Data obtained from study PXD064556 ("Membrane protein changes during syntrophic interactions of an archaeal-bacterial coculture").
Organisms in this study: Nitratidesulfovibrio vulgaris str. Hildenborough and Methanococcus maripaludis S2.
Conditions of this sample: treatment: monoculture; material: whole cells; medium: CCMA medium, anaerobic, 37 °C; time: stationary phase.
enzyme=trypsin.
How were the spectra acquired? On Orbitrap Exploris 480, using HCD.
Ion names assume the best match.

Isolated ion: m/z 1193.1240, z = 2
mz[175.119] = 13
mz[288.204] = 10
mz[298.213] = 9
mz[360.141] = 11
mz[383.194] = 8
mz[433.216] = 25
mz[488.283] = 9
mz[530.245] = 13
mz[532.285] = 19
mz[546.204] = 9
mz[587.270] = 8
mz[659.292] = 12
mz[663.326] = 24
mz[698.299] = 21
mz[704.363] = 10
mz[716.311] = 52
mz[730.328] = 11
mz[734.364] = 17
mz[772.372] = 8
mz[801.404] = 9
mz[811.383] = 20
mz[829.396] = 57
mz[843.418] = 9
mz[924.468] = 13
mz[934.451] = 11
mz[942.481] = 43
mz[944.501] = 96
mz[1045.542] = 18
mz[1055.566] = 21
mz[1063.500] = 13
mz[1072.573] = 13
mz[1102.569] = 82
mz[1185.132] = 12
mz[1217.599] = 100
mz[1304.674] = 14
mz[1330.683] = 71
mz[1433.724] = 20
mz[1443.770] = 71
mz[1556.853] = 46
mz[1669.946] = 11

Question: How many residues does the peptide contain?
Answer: 23 amino acid residues.

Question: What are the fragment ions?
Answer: 175.119 y1 | 360.141 int TEE | 383.194 b4-H2O | 433.216 y4 | 530.245 b5 | 532.285 y5 | 587.270 b6 | 663.326 y6 | 698.299 b7-H2O | 716.311 b7 | 734.364 y7 | 801.404 a8 | 811.383 b8-H2O | 829.396 b8 | 924.468 b9-H2O | 942.481 b9 | 944.501 y9 | 1045.542 y10 | 1055.566 b10 | 1102.569 y11 | 1217.599 y12 | 1330.683 y13 | 1443.770 y14 | 1556.853 y15 | 1669.946 y16

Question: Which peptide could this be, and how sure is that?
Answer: AVTEEGEIILLDGTPLAMVNSGR - 99%